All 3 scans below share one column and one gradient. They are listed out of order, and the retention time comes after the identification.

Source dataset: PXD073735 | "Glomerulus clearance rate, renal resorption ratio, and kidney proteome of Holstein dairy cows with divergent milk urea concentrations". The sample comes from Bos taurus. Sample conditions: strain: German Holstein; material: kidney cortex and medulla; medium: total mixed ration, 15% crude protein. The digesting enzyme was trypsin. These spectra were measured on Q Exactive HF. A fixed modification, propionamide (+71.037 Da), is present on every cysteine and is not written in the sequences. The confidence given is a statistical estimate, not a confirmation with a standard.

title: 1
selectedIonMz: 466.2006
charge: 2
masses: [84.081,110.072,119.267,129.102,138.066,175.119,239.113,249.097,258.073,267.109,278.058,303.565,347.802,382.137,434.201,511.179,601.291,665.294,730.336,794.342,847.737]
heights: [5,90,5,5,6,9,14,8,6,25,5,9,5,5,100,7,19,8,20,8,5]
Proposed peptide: HEDVEM[Oxidation]R
Confidence in the match: 99%
Lower-ranked matches: none
Marked peaks: 110.072 imm(H); 175.119 y1; 239.113 a2; 249.097 b2-18; 267.109 b2; 382.137 b3; 434.201 precursor-64(2+); 601.291 y5-64; 665.294 y5; 730.336 y6-64; 794.342 y6
RT (min): 7.8

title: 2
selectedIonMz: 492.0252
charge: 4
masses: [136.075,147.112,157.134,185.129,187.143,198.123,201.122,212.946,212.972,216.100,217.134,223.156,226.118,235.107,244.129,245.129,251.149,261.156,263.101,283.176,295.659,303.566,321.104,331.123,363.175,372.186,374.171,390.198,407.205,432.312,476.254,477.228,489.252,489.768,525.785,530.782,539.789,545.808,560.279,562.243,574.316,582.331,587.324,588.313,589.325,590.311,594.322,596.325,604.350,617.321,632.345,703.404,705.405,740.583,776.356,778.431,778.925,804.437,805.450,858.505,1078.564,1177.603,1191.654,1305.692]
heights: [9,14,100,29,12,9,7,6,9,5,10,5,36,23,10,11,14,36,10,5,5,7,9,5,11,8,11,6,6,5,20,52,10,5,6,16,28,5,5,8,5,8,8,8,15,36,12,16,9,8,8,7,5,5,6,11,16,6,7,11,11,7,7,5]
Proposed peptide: ALPQHLKPFETLLSQ[Deamidated]NK
Confidence in the match: 90%
Lower-ranked matches: ALPQHLKPFETLLSQN[Deamidated]K - 10%
Marked peaks (best match): 147.112 y1; 157.134 a2; 185.129 b2; 198.123 int. PQ-28; 201.122 int. LS; 217.134 int. PF-28; 223.156 int. HL-28; 226.118 int. PQ; 244.129 y2-17; 245.129 int. PF; 251.149 int. HL; 261.156 y2; 295.659 y5(2+); 331.123 int. SQ[Deamidated]N; 363.175 int. PQH; 372.186 y3-18; 374.171 int. PFE; 390.198 y3; 477.228 y4; 590.311 y5; 594.322 y15(3+); 604.350 int. PQHLK; 703.404 y6; 778.431 y13(2+); 778.925 y13(2+) M+1; 804.437 y7; 1177.603 y10; 1305.692 y11
RT (min): 55.1

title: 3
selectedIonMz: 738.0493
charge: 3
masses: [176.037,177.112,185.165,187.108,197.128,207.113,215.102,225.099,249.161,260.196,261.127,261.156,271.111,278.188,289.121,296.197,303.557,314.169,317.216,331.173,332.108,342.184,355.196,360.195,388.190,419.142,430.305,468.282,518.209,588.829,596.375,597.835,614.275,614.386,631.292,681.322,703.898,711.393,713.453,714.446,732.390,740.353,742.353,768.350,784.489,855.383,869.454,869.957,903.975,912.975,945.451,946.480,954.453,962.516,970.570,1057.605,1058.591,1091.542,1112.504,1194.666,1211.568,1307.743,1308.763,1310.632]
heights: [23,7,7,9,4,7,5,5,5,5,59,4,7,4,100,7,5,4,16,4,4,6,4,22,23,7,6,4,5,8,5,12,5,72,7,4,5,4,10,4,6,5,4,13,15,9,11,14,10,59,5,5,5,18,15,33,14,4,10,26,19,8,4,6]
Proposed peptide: [Formyl]-M[Oxidation]LVSSEDVLHSWAVPSLGLK
Confidence in the match: 90%
Lower-ranked matches: none
Marked peaks: 176.037 b1; 187.108 int. VS; 197.128 int. VP; 215.102 int. DV; 225.099 int. HS; 260.196 y2; 261.127 a2; 271.111 b2-18; 289.121 b2; 317.216 y3; 332.108 int. SED; 355.196 int. AVPS; 360.195 a3; 388.190 b3; 419.142 int. SSED; 430.305 y4; 468.282 int. PSLGL; 588.829 y11-18(2+); 596.375 y6-18; 597.835 y11(2+); 614.386 y6; 713.453 y7; 784.489 y8; 869.454 y16(2+); 869.957 y16(2+) M+1; 903.975 y17-18(2+); 912.975 y17(2+); 962.516 y18(2+); 970.570 y9; 1057.605 y10; 1091.542 b10-64; 1194.666 y11; 1307.743 y12
RT (min): 80.9